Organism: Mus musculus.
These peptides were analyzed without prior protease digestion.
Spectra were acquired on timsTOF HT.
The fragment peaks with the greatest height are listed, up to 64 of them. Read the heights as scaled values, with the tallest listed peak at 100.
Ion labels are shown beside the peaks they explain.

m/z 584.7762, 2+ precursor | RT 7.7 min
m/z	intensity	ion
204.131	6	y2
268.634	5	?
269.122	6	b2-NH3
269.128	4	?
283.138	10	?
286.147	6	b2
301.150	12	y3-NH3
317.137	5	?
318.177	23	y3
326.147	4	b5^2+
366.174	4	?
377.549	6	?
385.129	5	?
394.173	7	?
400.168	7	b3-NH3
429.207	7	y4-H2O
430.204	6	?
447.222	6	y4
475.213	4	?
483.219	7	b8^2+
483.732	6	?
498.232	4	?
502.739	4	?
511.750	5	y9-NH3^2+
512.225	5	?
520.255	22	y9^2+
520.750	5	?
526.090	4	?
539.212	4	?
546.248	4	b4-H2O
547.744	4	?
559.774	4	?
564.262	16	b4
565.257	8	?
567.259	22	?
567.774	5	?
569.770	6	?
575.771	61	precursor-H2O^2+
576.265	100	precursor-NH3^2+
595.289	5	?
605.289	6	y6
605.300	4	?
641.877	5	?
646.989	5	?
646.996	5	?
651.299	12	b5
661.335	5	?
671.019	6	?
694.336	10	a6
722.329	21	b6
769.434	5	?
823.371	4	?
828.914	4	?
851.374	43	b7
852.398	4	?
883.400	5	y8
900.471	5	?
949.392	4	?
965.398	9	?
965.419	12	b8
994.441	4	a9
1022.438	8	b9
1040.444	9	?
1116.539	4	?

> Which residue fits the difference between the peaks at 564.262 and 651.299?
The spacing of 87.037 matches serine (S), whose residue mass is 87.032.

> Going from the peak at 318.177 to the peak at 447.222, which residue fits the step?
A difference of 129.045 is observed; it matches glutamate (E), residue mass 129.043.

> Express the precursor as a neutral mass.
It is 1167.538 Da, since (m/z − 1.00728) × 2 gives that value.

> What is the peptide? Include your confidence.
1. ERMFSAENGK | 0.99